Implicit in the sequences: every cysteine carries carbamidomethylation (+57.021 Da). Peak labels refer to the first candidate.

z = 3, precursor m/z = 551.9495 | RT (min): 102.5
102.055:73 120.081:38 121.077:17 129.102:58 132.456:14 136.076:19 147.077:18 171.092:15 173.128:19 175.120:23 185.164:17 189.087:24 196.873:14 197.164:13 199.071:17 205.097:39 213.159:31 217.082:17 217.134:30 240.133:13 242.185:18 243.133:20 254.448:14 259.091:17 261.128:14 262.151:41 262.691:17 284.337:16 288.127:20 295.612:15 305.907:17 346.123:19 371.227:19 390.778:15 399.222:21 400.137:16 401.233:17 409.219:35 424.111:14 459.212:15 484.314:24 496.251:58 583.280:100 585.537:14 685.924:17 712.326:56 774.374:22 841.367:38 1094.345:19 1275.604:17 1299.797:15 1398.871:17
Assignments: {"175.120": "y1+", "262.151": "y2+", "409.219": "y3+", "496.251": "y4+", "583.280": "y5+", "712.326": "y6+", "841.367": "y7+", "242.185": "b2+", "371.227": "b3+", "484.314": "b4+", "346.123": "int. SEE", "459.212": "int. ISEE", "102.055": "E immonium", "120.081": "F immonium"}
First choice: IKEIISEEESSFSR
Match probability: 99%
Modified residues: none
Elemental formula: C71H116N18O27
Calculated monoisotopic mass: 1652.8257 Da
Mass error: +0.6 ppm
Share of listed intensity explained: 43%
Species: Physcomitrium patens
Precursor neutral mass: 1652.827 Da

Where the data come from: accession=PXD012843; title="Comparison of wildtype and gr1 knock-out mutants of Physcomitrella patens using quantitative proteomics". The biological material was derived from Physcomitrium patens. Sample conditions: material: protonema; treatment: low light; mixed genotypes: wild type background (plastid roGFP2 sensor line) and gr1 knockout. The proteins underwent trypsin digestion. The mass spectrometer used was Q Exactive, with HCD as the fragmentation method.